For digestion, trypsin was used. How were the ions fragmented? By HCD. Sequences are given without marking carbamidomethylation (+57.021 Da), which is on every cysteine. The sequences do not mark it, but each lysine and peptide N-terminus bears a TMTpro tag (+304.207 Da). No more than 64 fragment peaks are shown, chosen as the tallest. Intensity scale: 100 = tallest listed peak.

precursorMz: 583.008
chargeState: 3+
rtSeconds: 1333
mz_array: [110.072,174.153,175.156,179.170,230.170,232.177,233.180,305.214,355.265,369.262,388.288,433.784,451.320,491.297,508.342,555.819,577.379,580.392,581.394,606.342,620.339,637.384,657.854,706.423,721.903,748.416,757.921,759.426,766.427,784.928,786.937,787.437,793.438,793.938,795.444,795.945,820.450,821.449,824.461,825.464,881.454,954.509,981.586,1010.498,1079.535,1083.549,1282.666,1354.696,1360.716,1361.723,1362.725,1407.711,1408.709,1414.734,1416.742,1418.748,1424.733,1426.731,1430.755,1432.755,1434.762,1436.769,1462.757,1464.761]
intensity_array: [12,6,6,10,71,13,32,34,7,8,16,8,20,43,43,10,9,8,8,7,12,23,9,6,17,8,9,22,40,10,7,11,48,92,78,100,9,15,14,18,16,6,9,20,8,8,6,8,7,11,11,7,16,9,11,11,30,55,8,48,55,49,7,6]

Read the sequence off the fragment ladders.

The precursor sits at m/z 583.008 with charge 3+, so the neutral mass is 1746.002 Da.

y ladder, read from the C-terminal end, beginning with water plus a proton (19.018):
y1 451.320: +432.302 = K(+304.21)
y2 508.342: +57.022 = G
y3 637.384: +129.042 = E
y4 766.427: +129.043 = E
y5 881.454: +115.027 = D
y6 1010.498: +129.044 = E
From the end of the y ladder to the whole peptide (MH+): 736.51 = K(+304.21) with the terminal +304.21

The peptide in the match is KEDEEGK, at 1745.998 Da by calculation.

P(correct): 0.99
Marked peaks: tag ion 305.21, b1++ 369.26, b2++ 433.78, y1 451.32, b3++ 491.30, y2 508.34, b4++ 555.82, b5++ 620.34, y3 637.38, y4-H2O 748.42, y4 766.43, y5 881.45, b3 981.59, y6 1010.50